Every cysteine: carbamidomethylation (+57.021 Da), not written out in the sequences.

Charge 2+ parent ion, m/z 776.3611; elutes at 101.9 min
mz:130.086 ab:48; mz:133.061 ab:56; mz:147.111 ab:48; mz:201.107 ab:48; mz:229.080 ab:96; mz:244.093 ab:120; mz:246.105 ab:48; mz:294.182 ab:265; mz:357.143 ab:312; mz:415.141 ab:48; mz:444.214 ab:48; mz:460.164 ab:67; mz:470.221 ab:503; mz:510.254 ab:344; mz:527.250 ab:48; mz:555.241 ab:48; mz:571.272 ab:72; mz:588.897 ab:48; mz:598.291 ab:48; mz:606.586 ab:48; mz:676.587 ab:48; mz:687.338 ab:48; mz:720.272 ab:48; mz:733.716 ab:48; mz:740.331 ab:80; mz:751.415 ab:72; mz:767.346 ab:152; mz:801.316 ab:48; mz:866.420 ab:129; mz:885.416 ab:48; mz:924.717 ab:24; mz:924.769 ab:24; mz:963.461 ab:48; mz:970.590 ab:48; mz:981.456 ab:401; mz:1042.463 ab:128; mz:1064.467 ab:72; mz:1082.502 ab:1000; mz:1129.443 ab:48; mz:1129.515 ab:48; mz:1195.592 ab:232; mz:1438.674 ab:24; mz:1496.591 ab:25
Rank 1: (ac)-ADQLTDDQISEFK (very strong, 99%)
Chemical formula: C66H102N16O27; Calculated monoisotopic mass: 1550.7100 Da; Precursor error: -1.5 ppm; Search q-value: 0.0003; Order taken from the database: Q8-I9
Peak annotations: y1 147.111; y2 294.182; y4 510.254; y7 866.420; y8 981.456; y9 1082.502; y10 1195.592; y10^2 598.291; y12 1438.674; b2 229.080; b3 357.143; b4 470.221; b5 571.272; b7 801.316; b9 1042.463; b10 1129.515; y1-NH3 130.086; p-H2O^2 767.346; DQ internal 244.093; TDDQ internal 460.164

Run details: The sample under study is from Arabidopsis thaliana. The study examines how the Raf-like kinases Raf36 and Raf22, which act downstream of SnRK2 kinases, shape abscisic acid (ABA) signalling in Arabidopsis. Phosphoproteomes of wild-type and raf22raf36-1 double mutant plants were compared to find proteins phosphorylated downstream of these kinases. Digest: trypsin. Acquisition instrument: TripleTOF 5600.